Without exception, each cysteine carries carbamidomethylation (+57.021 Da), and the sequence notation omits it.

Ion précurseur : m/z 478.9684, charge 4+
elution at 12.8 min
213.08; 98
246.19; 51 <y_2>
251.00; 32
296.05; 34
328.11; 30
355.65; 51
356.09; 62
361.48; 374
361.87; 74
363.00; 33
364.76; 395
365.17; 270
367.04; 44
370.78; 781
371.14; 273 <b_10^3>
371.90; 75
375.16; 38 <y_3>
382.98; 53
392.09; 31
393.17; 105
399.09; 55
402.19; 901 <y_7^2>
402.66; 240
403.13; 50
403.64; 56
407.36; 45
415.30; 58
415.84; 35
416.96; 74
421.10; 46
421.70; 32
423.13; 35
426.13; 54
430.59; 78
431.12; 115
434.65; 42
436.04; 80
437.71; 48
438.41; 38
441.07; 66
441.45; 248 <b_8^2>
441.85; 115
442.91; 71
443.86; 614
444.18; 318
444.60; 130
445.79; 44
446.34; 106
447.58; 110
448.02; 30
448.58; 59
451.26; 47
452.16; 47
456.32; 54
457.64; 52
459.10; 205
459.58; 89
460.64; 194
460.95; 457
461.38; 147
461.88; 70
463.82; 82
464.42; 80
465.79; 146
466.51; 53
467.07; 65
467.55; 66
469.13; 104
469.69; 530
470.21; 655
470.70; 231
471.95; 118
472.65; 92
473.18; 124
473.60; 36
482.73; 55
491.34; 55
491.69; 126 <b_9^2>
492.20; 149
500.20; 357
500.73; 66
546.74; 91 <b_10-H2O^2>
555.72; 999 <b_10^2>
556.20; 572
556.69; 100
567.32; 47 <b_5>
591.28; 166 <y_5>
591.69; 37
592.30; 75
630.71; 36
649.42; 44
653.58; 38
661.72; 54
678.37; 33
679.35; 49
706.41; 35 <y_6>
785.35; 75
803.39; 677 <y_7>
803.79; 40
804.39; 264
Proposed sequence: DKHEGQGETQPDDTEVK [near certain, 99%]
Molecular formula: C77H121N23O34; Precursor error: -0.1 ppm; Share of listed intensity explained: 25%; Backbone bonds with an ion: 8 of 16; Protein: Sodium/potassium/calcium exchanger 1 (Slc24a1, Q91WD8); Position in protein: 850-866; Organism: Mus musculus; Measured neutral mass: 1911.844 Da

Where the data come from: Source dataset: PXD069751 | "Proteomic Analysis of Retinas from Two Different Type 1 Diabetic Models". Organism of origin: Mus musculus. The sample: material: retina. The enzyme used for digestion was trypsin. Recorded with CID fragmentation (instrument: Orbitrap Eclipse). Fragment masses are of low resolution, good to about 0.5 m/z.